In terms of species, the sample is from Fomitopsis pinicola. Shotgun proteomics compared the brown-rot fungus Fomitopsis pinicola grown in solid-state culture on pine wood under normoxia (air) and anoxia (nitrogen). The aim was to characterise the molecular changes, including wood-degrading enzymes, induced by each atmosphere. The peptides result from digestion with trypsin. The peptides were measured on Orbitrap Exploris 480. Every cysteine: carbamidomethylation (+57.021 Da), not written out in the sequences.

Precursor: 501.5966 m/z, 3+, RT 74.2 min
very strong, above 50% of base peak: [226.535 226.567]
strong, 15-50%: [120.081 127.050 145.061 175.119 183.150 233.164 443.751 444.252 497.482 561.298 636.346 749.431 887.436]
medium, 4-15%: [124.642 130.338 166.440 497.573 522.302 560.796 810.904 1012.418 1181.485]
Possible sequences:
* GDPIFSHINFSLR, confident
Modifications: none
Molecular formula: C69H103N19O19
Monoisotopic mass: 1501.7678 Da
Precursor error: +0.1 ppm
Share of listed intensity explained: 31%
From protein: ABC transporter domain-containing protein (FOMPIDRAFT_1026913, S8FY86)
Protein positions: 18-30
Order not fixed by the main ion series: G1-I4, F5-S6, F10-L12
Matched peaks: imm. F 120.081, a2 145.061, y1 175.119, y7++ 443.751, y4 522.302, y9++ 560.796, y9++ isotope 561.298, y5 636.346, y6 749.431